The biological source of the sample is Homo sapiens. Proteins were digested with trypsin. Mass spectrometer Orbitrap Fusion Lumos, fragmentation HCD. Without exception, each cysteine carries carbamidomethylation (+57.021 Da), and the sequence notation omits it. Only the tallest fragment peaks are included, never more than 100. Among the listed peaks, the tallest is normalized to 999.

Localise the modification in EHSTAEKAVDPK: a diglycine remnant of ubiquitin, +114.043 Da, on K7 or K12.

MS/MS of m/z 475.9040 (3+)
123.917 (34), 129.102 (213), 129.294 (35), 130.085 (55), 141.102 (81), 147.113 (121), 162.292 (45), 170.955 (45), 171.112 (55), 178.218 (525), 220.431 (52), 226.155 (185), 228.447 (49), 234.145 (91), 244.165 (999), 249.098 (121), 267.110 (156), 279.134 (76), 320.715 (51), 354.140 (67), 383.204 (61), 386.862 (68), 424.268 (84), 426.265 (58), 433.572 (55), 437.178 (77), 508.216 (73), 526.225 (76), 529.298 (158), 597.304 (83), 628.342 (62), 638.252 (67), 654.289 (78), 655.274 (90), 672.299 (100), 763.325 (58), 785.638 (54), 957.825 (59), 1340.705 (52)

y1 at 147.113, y2 at 244.165 and y5 at 529.298 can be matched with the modification on K7, but not with it on K12. Site assignment: K7 (EHSTAEK(+114.04)AVDPK).

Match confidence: confident, 99%
Labelled peaks:
y1-H2O 129.102
y1-NH3 130.085
y1 147.113
int. AV 171.112
y2-H2O 226.155
y2 244.165
b2-H2O 249.098
b2 267.110
b3 354.140
b4-H2O 437.178
b5-H2O 508.216
b5 526.225
y5 529.298